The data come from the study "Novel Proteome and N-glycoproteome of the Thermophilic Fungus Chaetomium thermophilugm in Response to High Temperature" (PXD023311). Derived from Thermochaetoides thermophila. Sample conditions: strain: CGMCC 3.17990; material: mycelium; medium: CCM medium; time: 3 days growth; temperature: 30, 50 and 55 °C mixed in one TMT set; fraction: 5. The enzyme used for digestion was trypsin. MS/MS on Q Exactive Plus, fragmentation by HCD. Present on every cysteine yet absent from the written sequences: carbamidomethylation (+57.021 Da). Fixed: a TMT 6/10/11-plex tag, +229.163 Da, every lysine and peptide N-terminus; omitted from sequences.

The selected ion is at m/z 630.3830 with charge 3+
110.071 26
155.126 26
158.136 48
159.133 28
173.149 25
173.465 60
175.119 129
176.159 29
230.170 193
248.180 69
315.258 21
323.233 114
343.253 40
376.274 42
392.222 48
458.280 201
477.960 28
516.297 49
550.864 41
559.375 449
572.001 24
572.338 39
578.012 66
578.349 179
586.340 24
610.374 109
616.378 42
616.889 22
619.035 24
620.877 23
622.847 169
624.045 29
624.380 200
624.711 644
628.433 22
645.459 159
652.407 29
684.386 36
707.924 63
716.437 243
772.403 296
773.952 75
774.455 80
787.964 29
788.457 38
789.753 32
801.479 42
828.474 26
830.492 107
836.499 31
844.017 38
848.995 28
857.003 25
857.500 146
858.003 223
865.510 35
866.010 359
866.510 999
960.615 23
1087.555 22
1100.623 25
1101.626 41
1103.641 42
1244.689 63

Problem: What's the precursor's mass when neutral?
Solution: Evaluating 3 × (m/z − 1.00728) gives 1888.127 Da.

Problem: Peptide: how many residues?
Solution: It contains 10 residues.

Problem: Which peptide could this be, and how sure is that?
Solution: LDQADKDKLR 99%

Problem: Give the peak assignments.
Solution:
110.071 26 unassigned
155.126 26 unassigned
158.136 48 unassigned
159.133 28 unassigned
173.149 25 unassigned
173.465 60 unassigned
175.119 129 y1
176.159 29 unassigned
230.170 193 whole tag
248.180 69 unassigned
315.258 21 a1
323.233 114 y3++
343.253 40 b1
376.274 42 unassigned
392.222 48 unassigned
458.280 201 b2
477.960 28 y8+++
516.297 49 unassigned
550.864 41 y5-NH3++
559.375 449 y5++
572.001 24 unassigned
572.338 39 unassigned
578.012 66 unassigned
578.349 179 unassigned
586.340 24 b3
610.374 109 unassigned
616.378 42 unassigned
616.889 22 y6++
619.035 24 unassigned
620.877 23 unassigned
622.847 169 b7++
624.045 29 unassigned
624.380 200 precursor-H2O+++
624.711 644 precursor-NH3+++
628.433 22 y3-NH3
645.459 159 y3
652.407 29 y7++
684.386 36 unassigned
707.924 63 y8-NH3++
716.437 243 y8++
772.403 296 b5
773.952 75 y9++
774.455 80 y9++ 13C
787.964 29 unassigned
788.457 38 unassigned
789.753 32 unassigned
801.479 42 b8++
828.474 26 unassigned
830.492 107 unassigned
836.499 31 unassigned
844.017 38 unassigned
848.995 28 unassigned
857.003 25 unassigned
857.500 146 unassigned
858.003 223 unassigned
865.510 35 unassigned
866.010 359 unassigned
866.510 999 unassigned
960.615 23 unassigned
1087.555 22 unassigned
1100.623 25 unassigned
1101.626 41 unassigned
1103.641 42 unassigned
1244.689 63 b7